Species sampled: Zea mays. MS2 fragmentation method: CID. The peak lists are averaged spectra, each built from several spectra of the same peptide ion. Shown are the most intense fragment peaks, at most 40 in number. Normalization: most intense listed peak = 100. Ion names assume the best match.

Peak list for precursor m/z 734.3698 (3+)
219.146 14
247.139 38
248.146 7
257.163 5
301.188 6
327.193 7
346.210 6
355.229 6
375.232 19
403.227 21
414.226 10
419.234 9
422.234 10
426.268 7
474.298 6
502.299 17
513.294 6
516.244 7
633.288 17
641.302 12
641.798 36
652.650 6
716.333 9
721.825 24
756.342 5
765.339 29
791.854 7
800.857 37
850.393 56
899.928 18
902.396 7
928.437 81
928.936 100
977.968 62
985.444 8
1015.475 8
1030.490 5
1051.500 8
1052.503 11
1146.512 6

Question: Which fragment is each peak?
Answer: y3 +FQK 422.234 | y5 +YM 716.333 | y7 +DA 902.396 | y8 +K 1030.490 | y12^2 721.825 | y13^2 +S 765.339 | y14^2 +A 800.857 | y15^2 +V 850.393 | y16^2 +V 899.928 | y17^2 +G 928.437 | y18^2 +V 977.968 | y19^2 +F 1051.500 | b2 +VF 247.139 | b3 +V 346.210 | b4 +G 403.227 | b5 +V 502.299 | y13-H2O^2 756.342 | y14-H2O^2 791.854 | a2 219.146 | a4 375.232 | a5 474.298 | int(GVVA) 327.193 | int(VGVV) 355.229 | b2 M+1 248.146 | y17^2 M+1 928.936

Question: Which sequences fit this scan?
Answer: VFVGVVASPEADKDAYMFQK, probability 0.99

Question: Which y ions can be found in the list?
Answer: y3, y5, y7, y8, y12, y13, y14, y15, y16, y17, y18 and y19.

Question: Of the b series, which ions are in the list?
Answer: b2, b3, b4 and b5.